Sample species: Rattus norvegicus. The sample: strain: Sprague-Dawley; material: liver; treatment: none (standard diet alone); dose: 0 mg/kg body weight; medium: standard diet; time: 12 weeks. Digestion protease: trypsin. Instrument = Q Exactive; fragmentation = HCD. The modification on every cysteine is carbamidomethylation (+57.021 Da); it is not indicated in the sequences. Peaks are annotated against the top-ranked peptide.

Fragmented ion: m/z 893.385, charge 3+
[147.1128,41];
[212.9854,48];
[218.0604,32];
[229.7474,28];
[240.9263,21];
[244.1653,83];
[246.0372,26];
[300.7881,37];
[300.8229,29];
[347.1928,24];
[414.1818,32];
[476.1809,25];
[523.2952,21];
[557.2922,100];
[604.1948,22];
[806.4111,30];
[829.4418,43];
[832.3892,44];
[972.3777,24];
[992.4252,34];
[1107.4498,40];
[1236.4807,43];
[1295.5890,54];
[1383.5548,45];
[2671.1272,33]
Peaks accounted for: y1 at 147.1128, y2 at 244.1653, y5 at 557.2922, y8 at 832.3892, y9 at 992.4252, y10 at 1107.4498, y11 at 1236.4807, y12 at 1383.5548, b11 at 1295.5890, int(CG) at 218.0604
Assignment: YKDSAQKDDMIFEDCGSMPSEPK
Probability: 0.90
PTMs: only the fixed ones; Molecular formula: C112H172N28O42S3; Matched intensity: 54%; Bond coverage: 8 of 22; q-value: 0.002